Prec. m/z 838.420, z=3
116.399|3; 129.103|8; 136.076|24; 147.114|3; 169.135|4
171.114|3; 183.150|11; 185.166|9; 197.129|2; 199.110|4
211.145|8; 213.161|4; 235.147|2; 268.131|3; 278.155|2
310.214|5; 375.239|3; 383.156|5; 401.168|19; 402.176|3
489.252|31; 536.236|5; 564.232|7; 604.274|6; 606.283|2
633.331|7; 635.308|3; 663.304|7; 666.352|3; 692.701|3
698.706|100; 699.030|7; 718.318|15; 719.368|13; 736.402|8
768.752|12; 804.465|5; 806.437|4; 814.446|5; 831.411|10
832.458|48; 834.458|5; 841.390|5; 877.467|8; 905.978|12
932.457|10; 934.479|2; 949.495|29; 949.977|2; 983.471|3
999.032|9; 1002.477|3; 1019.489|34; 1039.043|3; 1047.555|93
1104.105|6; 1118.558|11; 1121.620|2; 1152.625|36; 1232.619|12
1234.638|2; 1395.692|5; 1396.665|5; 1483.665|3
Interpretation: KQDFSLIPTSDYVSTLNDPNMK
Probability correct: 99%
Chemical formula: C110H173N27O38S
Monoisotopic mass: 2512.2156 Da
Explained intensity: 40%
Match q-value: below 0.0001
Species: Acididesulfobacillus acetoxydans
Neutral mass: 2512.238 Da
Stretches of unproven order: K1-S5, P8-T9, P19-N20
What each peak is: 129.103 -> y1-H2O, 136.076 -> immonium Y, 147.114 -> y1, 278.155 -> y2, 401.168 -> int PTSD, 489.252 -> y4, 564.232 -> int PTSDY, 604.274 -> y5, 606.283 -> b5, 663.304 -> int PTSDYV, 718.318 -> y6, 719.368 -> b6, 804.465 -> a7, 814.446 -> b7-H2O, 831.411 -> y7, 832.458 -> b7, 841.390 -> y15^2, 932.457 -> y8, 1002.477 -> y9-NH3, 1019.489 -> y9, 1118.558 -> y10, 1232.619 -> b11, 1395.692 -> b12, 1396.665 -> y12, 1483.665 -> y13

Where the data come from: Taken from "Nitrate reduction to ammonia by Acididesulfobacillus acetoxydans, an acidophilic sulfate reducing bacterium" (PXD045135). Source species: Acididesulfobacillus acetoxydans. Sample conditions: strain: DSM 29876; material: cells; medium: anoxic basal medium with glycerol and yeast extract; time: mid-exponential phase; treatment: nitrate as electron acceptor (20 mM nitrate). Proteolysis: trypsin. MS2 spectra: HCD, acquired on Orbitrap Exploris 480.